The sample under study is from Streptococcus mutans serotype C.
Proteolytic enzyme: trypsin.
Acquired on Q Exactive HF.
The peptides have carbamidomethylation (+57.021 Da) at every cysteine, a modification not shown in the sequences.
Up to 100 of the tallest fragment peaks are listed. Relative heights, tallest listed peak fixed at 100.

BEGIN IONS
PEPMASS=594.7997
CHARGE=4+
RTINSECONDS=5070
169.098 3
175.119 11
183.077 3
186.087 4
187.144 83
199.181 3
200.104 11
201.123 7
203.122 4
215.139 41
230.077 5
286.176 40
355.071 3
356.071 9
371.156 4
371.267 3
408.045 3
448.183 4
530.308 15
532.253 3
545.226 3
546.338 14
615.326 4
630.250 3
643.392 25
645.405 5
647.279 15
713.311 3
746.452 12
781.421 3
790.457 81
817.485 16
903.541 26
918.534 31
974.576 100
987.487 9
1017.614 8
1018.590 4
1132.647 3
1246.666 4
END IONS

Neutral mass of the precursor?
The calculation (m/z − 1.00728) × 4 returns 2375.170 Da.

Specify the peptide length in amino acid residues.
23 residues long.

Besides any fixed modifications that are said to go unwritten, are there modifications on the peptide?
None.

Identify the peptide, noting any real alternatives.
AQANFDPASDINDVTATVSGVRK
Posterior probability: 99%

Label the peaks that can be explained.
y5 (546.338) | y6 (645.405) | y7 (746.452) | y8 (817.485) | y9 (918.534) | y10 (1017.614) | y11 (1132.647) | y12 (1246.666) | y15++ (781.421) | b2 (200.104) | b5 (532.253) | b6 (647.279) | y12-NH3++ (615.326) | y19-H2O++ (987.487) | b2-NH3 (183.077) | b6-NH3 (630.250) | internal DPAS (371.156) | internal ANFD (448.183)
Looks chimeric with: TIAIFINQLR (2+), giving y1 (175.119) | b2 (215.139) | b3 (286.176) | y4 (530.308) | y5 (643.392) | y6 (790.457) | y7 (903.541) | y8 (974.576)